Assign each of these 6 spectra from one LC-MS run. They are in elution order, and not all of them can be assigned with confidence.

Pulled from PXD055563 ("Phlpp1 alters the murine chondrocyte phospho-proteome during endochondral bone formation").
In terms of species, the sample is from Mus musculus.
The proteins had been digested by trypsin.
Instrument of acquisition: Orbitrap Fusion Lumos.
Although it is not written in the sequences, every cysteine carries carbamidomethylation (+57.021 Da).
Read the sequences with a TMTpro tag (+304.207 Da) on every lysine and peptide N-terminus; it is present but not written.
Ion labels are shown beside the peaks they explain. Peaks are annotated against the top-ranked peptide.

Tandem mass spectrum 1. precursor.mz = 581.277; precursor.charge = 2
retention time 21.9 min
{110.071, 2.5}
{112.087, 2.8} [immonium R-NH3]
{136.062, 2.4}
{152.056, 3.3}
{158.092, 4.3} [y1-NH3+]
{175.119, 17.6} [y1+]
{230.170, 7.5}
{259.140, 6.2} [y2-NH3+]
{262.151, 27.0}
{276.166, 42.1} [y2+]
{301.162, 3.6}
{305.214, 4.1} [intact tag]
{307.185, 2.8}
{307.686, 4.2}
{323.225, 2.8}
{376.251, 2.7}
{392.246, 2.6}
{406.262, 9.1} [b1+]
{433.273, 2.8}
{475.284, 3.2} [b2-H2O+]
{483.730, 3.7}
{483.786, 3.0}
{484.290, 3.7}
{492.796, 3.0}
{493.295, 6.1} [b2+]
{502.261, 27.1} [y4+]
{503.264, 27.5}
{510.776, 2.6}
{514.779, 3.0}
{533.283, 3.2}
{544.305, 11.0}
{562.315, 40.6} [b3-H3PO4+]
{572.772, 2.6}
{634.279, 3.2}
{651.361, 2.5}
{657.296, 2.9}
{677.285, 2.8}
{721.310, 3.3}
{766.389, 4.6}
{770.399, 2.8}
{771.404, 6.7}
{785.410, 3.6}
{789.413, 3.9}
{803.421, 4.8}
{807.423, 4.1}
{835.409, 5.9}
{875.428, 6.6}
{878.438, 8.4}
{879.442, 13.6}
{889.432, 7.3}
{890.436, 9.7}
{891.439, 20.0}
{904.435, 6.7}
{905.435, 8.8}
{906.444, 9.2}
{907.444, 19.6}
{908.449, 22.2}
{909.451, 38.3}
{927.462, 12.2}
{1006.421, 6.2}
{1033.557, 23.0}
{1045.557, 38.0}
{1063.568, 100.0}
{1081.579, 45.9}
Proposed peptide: TSS(ph)PETR (98%)
Mods: phosphorylation on S3
Monoisotopic mass: 1160.5399 Da
Explained intensity: 22%
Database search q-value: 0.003
Protein: Symplekin (Sympk, Q80X82)
Protein positions: 1274-1280

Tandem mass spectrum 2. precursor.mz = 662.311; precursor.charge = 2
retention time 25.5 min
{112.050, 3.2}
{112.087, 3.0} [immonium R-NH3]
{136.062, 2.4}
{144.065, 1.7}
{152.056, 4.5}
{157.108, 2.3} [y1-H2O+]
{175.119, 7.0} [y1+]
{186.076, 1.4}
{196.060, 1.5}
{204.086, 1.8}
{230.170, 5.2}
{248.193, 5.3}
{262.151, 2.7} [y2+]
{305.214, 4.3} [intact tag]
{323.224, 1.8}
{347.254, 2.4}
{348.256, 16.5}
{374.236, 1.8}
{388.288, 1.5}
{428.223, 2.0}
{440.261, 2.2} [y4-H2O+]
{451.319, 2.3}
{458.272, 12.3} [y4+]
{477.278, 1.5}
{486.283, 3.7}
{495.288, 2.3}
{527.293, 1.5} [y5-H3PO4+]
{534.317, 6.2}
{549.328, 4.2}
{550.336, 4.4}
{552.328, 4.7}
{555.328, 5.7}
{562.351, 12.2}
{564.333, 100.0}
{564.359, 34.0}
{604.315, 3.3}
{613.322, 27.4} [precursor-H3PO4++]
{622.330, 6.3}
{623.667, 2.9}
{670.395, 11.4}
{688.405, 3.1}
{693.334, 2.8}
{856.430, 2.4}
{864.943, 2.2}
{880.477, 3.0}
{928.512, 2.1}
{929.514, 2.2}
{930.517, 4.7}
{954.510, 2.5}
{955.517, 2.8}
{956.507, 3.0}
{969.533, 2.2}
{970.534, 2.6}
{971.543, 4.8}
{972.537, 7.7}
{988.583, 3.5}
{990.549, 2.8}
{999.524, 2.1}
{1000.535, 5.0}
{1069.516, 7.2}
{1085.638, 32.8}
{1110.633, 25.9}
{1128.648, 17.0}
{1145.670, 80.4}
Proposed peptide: S(ph)RAS(ph)PVSR (85%)
Mods: phosphorylation on S1 and phosphorylation on S4
Monoisotopic mass: 1322.6070 Da
Explained intensity: 11%
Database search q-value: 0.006
Protein: Serine/arginine repetitive matrix protein 2 (Srrm2, Q8BTI8)
Protein positions: 1866-1873

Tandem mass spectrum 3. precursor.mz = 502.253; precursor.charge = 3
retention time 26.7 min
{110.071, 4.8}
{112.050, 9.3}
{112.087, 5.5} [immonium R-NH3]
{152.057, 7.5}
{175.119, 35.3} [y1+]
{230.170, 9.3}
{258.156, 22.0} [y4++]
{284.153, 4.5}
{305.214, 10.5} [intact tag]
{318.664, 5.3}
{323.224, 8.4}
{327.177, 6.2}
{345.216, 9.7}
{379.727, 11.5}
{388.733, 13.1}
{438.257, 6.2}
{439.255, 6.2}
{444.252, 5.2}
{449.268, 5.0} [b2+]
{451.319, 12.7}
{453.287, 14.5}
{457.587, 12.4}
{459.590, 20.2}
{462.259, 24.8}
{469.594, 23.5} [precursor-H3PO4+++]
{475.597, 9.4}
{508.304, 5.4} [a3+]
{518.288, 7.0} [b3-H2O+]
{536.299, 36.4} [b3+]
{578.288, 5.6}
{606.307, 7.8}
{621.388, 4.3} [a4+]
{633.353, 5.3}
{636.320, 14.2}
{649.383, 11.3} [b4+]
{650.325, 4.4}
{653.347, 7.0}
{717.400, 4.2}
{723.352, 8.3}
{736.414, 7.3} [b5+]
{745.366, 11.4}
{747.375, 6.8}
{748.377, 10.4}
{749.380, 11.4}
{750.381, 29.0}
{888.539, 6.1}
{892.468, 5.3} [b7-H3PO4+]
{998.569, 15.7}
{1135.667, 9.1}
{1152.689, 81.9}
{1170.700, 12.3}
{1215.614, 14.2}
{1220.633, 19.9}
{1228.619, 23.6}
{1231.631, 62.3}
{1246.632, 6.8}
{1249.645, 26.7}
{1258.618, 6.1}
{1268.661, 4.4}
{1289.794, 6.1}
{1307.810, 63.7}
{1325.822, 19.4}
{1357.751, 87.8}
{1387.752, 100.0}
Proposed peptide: SGSISSS(ph)PSRR (65%) or SGSISS(ph)SPSRR (20%)
Protein: Delta(14)-sterol reductase LBR (Lbr, Q3U9G9)
Protein positions: 65-75

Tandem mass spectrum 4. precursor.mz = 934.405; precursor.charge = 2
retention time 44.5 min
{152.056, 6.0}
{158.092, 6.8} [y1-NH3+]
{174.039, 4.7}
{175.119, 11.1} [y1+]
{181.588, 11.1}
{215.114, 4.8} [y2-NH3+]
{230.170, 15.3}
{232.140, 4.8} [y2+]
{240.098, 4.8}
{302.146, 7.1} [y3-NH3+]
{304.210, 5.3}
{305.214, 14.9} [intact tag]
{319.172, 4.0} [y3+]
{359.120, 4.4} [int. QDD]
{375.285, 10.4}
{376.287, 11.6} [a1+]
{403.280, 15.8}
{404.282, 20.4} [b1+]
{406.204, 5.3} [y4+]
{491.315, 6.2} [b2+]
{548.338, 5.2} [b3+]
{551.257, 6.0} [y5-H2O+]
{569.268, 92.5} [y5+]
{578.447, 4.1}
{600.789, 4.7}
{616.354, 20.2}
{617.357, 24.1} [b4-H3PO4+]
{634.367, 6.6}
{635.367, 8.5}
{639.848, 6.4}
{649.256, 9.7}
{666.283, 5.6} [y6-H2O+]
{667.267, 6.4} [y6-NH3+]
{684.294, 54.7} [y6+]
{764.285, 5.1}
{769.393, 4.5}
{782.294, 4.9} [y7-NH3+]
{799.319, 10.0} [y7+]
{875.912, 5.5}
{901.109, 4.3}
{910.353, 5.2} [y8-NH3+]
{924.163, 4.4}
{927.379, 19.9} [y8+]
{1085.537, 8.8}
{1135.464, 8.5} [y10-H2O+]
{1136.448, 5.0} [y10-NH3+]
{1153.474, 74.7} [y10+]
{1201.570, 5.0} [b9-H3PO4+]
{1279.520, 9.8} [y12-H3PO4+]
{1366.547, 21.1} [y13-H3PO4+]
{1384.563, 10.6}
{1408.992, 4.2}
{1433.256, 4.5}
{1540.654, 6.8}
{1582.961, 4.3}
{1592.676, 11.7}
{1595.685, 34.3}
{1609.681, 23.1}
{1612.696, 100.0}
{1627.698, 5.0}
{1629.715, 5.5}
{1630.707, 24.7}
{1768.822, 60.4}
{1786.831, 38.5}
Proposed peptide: VSGS(ph)PEQDDYSSGR (99%)
Mods: phosphorylation on S4
Monoisotopic mass: 1866.7958 Da
Explained intensity: 48%
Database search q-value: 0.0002
Protein: RNA-binding protein 45 (Rbm45, Q8BHN5)
Protein positions: 196-209

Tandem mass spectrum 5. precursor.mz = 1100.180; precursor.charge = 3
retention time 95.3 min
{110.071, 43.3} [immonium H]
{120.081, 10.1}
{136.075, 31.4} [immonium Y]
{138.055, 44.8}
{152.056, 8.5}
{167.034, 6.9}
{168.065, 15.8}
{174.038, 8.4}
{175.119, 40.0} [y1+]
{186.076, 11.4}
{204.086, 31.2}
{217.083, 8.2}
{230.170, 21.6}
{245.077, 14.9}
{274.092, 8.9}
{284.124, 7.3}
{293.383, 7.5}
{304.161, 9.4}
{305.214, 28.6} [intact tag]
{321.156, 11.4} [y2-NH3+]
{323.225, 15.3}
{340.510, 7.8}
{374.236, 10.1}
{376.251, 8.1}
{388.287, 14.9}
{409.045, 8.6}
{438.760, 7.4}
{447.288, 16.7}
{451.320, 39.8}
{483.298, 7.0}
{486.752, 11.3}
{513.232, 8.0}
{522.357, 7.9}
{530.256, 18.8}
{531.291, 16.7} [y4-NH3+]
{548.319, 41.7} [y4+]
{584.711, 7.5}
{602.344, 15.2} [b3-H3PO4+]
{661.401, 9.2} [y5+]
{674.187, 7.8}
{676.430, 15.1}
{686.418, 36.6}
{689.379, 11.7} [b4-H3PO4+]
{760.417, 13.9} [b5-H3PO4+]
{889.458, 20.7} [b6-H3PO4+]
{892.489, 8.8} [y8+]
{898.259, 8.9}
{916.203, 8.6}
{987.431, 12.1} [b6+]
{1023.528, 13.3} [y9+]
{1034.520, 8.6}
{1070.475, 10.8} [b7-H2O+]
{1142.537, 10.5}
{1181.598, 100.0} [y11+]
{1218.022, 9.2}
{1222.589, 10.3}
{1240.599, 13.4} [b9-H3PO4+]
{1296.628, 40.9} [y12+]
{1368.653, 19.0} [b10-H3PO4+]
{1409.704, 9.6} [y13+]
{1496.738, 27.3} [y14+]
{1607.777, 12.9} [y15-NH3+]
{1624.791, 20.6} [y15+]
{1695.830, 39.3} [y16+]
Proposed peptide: S(ph)LDSAETYSQHAQSLDGTMGSSIPLYR (95%)
Mods: phosphorylation on S1
Monoisotopic mass: 3297.5185 Da
Explained intensity: 54%
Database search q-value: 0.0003
Protein: Sorbin and SH3 domain-containing protein 2 (Sorbs2, Q3UTJ2)
Protein positions: 130-156

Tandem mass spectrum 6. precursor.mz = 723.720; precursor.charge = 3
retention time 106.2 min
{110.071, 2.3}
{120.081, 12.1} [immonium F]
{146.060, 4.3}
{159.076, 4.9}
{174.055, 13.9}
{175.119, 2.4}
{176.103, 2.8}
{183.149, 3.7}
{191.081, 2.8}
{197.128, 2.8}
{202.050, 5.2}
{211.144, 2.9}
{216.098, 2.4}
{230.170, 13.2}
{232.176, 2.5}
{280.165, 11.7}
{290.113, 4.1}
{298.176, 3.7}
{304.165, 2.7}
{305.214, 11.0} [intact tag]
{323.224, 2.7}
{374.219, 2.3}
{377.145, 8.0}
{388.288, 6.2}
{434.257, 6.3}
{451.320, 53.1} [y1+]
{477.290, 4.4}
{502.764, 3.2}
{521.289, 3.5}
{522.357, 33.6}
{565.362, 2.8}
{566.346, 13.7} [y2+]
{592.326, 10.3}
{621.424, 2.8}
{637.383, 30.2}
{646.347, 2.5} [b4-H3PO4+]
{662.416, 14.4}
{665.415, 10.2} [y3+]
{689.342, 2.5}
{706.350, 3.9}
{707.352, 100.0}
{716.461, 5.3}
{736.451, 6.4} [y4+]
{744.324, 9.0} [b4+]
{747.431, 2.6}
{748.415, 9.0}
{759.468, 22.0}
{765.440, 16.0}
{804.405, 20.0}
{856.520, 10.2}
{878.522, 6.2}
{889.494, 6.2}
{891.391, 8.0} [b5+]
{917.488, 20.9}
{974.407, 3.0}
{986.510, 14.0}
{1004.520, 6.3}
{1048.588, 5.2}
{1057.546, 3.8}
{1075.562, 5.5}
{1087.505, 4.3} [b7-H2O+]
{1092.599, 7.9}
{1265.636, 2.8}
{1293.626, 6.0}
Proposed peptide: ST(ph)GNFLTLSQAVDK (65%) or S(ph)TGNFLTLSQAVDK (25%)
Protein: Leucine--tRNA ligase, cytoplasmic (Lars1, Q8BMJ2)
Protein positions: 722-735